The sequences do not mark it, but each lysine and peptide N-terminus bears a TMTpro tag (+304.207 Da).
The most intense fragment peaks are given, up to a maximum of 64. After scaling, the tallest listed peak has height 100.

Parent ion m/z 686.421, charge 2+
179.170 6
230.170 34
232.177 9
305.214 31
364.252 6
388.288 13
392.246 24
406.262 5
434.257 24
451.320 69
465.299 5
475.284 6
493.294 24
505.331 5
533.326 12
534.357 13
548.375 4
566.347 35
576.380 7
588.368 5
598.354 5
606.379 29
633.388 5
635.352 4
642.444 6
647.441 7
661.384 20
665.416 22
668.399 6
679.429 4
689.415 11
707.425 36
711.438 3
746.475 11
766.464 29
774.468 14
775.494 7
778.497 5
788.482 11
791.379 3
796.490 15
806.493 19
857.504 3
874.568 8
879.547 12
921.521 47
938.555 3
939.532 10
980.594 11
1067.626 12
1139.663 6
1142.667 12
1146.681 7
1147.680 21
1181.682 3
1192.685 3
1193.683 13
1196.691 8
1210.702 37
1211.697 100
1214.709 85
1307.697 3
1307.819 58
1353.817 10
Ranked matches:
#1 STLTVDK (very high)
PTMs: only the fixed ones
Theoretical neutral mass: 1370.8266 Da
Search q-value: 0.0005
Order taken from the database: none
Annotated peaks:
179.170 6 none
230.170 34 none
232.177 9 none
305.214 31 whole tag
364.252 6 a1
388.288 13 none
392.246 24 b1
406.262 5 none
434.257 24 none
451.320 69 y1
465.299 5 a2
475.284 6 b2-H2O
493.294 24 b2
505.331 5 none
533.326 12 none
534.357 13 none
548.375 4 none
566.347 35 y2
576.380 7 none
588.368 5 b3-H2O
598.354 5 none
606.379 29 b3
633.388 5 none
635.352 4 none
642.444 6 none
647.441 7 none
661.384 20 none
665.416 22 y3
668.399 6 none
679.429 4 a4
689.415 11 b4-H2O
707.425 36 b4
711.438 3 none
746.475 11 none
766.464 29 y4
774.468 14 none
775.494 7 none
778.497 5 a5
788.482 11 b5-H2O
791.379 3 none
796.490 15 none
806.493 19 b5
857.504 3 none
874.568 8 none
879.547 12 y5
921.521 47 b6
938.555 3 none
939.532 10 none
980.594 11 y6
1067.626 12 none
1139.663 6 none
1142.667 12 none
1146.681 7 none
1147.680 21 none
1181.682 3 none
1192.685 3 none
1193.683 13 none
1196.691 8 none
1210.702 37 none
1211.697 100 none
1214.709 85 none
1307.697 3 none
1307.819 58 none
1353.817 10 none

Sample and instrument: The sample was taken from Mus musculus. Experimental condition: strain: C57BL/6J; genotype: wild type; mixed in run: ages 6, 15, 24 and 30 months. The proteins had been digested by trypsin. The peptides were measured on Orbitrap Fusion Lumos.